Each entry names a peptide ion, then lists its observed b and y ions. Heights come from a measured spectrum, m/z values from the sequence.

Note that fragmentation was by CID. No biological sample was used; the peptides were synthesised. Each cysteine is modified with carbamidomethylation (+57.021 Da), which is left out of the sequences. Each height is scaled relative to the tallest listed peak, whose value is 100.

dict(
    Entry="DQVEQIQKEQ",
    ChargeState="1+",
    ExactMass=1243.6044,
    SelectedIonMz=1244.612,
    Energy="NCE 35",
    moz=[404.214,472.204,532.273,600.262,645.357,713.346,773.415,841.405,902.458,969.500,1001.526,1098.543,1129.585],
    intensity=[3,5,11,12,7,41,9,20,11,8,8,100,32],
    ann=["y3","b4","y4","b5","y5","b6","y6","b7","y7","b8","y8","b9","y9"]
)

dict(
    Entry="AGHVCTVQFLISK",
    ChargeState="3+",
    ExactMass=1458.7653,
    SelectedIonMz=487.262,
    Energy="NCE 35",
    moz=[183.100,234.145,304.194,313.639,347.229,363.174,365.193,368.224,427.203,460.313,468.282,500.737,525.224,548.297,557.279,607.381,613.821,626.271,657.337,725.340,735.440,834.508,853.398],
    intensity=[2,5,3,5,8,66,2,21,30,9,4,5,6,4,14,36,7,11,5,13,100,1,3],
    ann=["b4^2","y2","y5^2","b6^2","y3","b7^2","b4","y6^2","b8^2","y4","y8^2","b9^2","b5","y9^2","b10^2","y5","b11^2","b6","b12^2","b7","y6","y7","b8"]
)

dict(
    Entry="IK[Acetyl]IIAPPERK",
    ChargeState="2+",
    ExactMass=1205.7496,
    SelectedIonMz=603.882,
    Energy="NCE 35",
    moz=[284.197,303.214,313.685,397.281,462.287,510.365,529.309,530.829,547.340,581.402,626.362,678.455,697.399,810.483,904.550,923.567,1060.651],
    intensity=[43,7,1,40,5,18,5,5,19,28,100,4,46,57,4,58,4],
    ann=["b2","y2","y5^2","b3","y8^2","b4","y4","b9^2","y9^2","b5","y5","b6","y6","y7","b8","y8","b9"]
)

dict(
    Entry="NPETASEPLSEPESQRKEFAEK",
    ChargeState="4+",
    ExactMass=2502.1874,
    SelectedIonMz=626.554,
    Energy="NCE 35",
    moz=[212.103,341.146,442.193,450.233,454.253,513.230,522.258,559.953,561.799,600.262,664.329,674.846,688.008,721.690,729.305,739.368,764.705,782.884,786.368,797.055,826.358,839.426,887.952,939.442,940.953],
    intensity=[1,1,3,15,4,6,12,3,3,4,12,62,9,12,21,14,5,100,3,3,4,12,33,4,3],
    ann=["b2","b3","b4","y11^3","y7^2","b5","y13^3","y14^3","y9^2","b6","y17^3","y11^2","y18^3","y19^3","b7","y12^2","y20^3","y13^2","b21^3","y21^3","b8","y14^2","y15^2","b9","b17^2"]
)

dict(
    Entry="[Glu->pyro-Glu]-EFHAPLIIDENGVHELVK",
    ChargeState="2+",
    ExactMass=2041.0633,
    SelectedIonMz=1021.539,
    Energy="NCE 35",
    moz=[359.265,396.167,467.204,488.308,564.257,625.367,626.830,631.314,659.825,677.341,683.372,724.435,777.889,781.457,788.441,790.425,823.959,842.410,892.489,895.500,898.952,903.509,948.486,966.023,1024.542,1139.569,1147.578,1252.653,1261.621,1318.643,1365.737,1417.711,1478.821,1554.770,1575.874,1646.911,1683.812,1796.897],
    intensity=[4,79,95,6,6,13,5,3,2,43,5,3,12,16,15,44,16,53,14,16,74,27,63,1,8,46,8,68,15,4,23,14,4,5,100,8,4,1],
    ann=["y3","b3","b4","y4","b5","y5","y11^2","b11^2","b12^2","b6","y12^2","y6","b14^2","y7","y14^2","b7","y15^2","b15^2","y16^2","y8","b16^2","b8","b17^2","y17^2","y9","y10","b10","y11","b11","b12","y12","b13","y13","b14","y14","y15","b15","b16"]
)

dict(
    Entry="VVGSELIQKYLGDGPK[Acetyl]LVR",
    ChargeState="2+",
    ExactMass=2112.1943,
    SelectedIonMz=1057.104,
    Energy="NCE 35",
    moz=[387.271,557.377,585.324,654.430,698.408,711.451,764.946,821.488,826.467,883.500,886.009,920.514,929.525,954.562,958.036,996.584,1007.570,1117.625,1159.647,1230.709,1287.731,1402.758,1415.801,1459.779,1528.885,1641.969,1726.937,1939.090],
    intensity=[2,2,6,5,5,100,1,4,11,31,2,1,1,6,11,24,1,13,47,16,23,62,24,2,9,2,2,4],
    ann=["y3","y4","b6","y5","b7","y6","y13^2","y14^2","b8","y8","y15^2","b17^2","y16^2","b9","y17^2","y9","y18^2","b10","y10","b11","b12","b13","y12","b14","y13","y14","b16","b18"]
)

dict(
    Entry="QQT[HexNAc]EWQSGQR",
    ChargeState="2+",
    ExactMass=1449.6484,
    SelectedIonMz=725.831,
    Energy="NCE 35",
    moz=[257.124,303.178,360.199,445.709,447.231,561.251,575.290,597.773,661.802,690.294,761.369,876.373,890.411,1004.432,1091.464,1194.539,1276.544],
    intensity=[8,4,25,1,100,5,60,16,13,7,87,4,23,8,2,18,2],
    ann=["b2","y2","y3","y7^2","y4","b3","y5","y8^2","y9^2","b4","y6","b5","y7","b6","b7","y8","b9"]
)

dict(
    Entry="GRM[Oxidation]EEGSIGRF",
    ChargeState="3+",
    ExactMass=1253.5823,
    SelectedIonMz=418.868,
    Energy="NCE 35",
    moz=[166.086,245.608,246.650,290.166,310.129,318.677,322.187,338.640,361.165,379.209,382.156,383.198,438.698,490.208,492.293,545.259,579.325,619.250,636.346,676.272,763.304],
    intensity=[2,2,16,10,35,10,1,8,2,100,25,4,52,7,28,7,7,18,13,7,8],
    ann=["y1","b4^2","y4^2","y5^2","b5^2","y6^2","y2","b6^2","b3","y3","b7^2","y7^2","b8^2","b4","y4","b10^2","y5","b5","y6","b6","b7"]
)